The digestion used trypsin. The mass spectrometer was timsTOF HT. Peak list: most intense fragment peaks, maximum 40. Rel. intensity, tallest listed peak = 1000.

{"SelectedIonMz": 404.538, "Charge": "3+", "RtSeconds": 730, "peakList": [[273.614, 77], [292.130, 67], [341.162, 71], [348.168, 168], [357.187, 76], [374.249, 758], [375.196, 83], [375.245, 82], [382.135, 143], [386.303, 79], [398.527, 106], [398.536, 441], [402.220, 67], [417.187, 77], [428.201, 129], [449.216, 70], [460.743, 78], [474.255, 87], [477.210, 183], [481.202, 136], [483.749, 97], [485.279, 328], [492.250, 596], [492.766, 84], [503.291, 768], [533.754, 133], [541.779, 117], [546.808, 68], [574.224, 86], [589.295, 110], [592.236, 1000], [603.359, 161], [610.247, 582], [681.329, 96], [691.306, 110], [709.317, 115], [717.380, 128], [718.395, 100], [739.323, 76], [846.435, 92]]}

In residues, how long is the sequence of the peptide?
The peptide is 10 residues long.

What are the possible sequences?
EVHEDVEARK, 99%

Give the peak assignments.
b3-H2O 348.17; internal EAR 357.19; y3 374.25; internal HED 382.14; prec-H2O^3+ 398.54; b4-H2O 477.21; internal VHED 481.20; y4-H2O 485.28; y8^2+ 492.25; y4 503.29; y9^2+ 541.78; b5-H2O 592.24; b5 610.25; b6-H2O 691.31; b6 709.32; y6 717.38; y7 846.44

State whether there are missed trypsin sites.
1: after R9.

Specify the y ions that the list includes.
y3, y4, y6, y7, y8 and y9.

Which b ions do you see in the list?
b5 and b6.

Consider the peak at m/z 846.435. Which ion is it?
m/z 846.435 is assigned as y7, that is, the last 7 residues (EDVEARK), charge 1+.